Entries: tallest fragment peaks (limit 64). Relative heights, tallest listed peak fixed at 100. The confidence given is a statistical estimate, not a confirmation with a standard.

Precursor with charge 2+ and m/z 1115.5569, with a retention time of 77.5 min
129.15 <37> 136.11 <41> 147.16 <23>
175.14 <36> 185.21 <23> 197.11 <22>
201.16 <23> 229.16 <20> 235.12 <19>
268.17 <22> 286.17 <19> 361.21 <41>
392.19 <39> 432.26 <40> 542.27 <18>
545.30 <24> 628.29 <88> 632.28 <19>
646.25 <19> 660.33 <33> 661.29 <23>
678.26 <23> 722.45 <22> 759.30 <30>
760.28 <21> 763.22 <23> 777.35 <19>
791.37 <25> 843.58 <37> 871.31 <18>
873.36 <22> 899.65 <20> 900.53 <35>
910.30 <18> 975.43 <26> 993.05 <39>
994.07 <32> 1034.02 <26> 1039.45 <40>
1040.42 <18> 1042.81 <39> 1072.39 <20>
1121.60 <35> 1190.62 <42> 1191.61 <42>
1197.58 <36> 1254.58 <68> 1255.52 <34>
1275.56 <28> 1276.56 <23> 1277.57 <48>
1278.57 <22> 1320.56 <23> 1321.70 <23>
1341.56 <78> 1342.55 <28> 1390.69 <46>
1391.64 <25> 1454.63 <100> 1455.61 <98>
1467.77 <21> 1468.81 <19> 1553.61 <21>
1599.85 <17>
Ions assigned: 147.16 (y1 +K), 432.26 (y3 +WV), 545.30 (y4 +L), 1320.56 (y11), 1467.77 (y12 +F), 632.28 (b5), 763.22 (b6 +M), 910.30 (b7 +F), 1039.45 (b8 +E), 722.45 (b12^2), 843.58 (b14^2 +LE), 993.05 (b16^2 +LW), 129.15 (y1-H2O), 229.16 (y2-NH3), 1040.42 (b8 13C), 1321.70 (y11 13C), 1468.81 (y12 13C)
Peptide matches: {"KDMQEMFEAPVHLELWVK": 0.99}
Chemical formula: C102H156N24O28S2; Mass error: +1.4 ppm; Cleavages seen: 9 of 17; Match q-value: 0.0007; Neutral mass: 2229.099 Da; Order taken from the database: K1-E5, A9-H12, L13-E14

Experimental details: Peptides were produced with trypsin as the protease. The spectra come from Orbitrap Fusion, and fragmentation was by HCD. The fragment scans are low resolution (about ±0.5 m/z).